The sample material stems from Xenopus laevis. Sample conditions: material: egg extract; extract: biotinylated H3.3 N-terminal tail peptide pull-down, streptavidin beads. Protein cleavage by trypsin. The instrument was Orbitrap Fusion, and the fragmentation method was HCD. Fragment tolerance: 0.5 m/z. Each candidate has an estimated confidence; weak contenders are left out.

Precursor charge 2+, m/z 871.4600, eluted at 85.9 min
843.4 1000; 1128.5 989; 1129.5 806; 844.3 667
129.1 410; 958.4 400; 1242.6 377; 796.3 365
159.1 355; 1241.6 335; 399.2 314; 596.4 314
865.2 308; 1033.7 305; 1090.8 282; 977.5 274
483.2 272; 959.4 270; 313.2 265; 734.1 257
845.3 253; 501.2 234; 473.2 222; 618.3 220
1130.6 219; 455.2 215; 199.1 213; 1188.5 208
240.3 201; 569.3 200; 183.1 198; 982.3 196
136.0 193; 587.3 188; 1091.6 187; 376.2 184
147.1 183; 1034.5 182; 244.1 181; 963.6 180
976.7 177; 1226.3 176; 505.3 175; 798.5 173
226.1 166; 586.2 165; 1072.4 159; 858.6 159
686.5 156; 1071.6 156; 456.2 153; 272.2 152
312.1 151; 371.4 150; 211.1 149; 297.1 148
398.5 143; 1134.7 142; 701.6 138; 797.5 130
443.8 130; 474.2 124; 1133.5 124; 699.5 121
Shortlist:
  GLGSWLGLDPQLETQK (confident, 99%)
Modifications: none
Theoretical neutral mass: 1740.9046 Da
Mass error: +0.5 ppm
Intensity explained: 44%
Cleavages seen: 9 of 15
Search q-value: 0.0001
Precursor neutral mass: 1740.905 Da
Assigned peaks: 147.1 is y1 | 376.2 is y3 | 505.3 is y4 | 618.3 is y5 | 843.4 is y7 | 958.4 is y8 | 1071.6 is y9 | 1128.5 is y10 | 1241.6 is y11 | 501.2 is b5 | 129.1 is y1-H2O | 297.1 is b4-H2O | 483.2 is b5-H2O | 473.2 is a5 | 586.2 is a6 | 159.1 is immonium W | 844.3 is y7 M+1 | 959.4 is y8 M+1 | 1129.5 is y10 M+1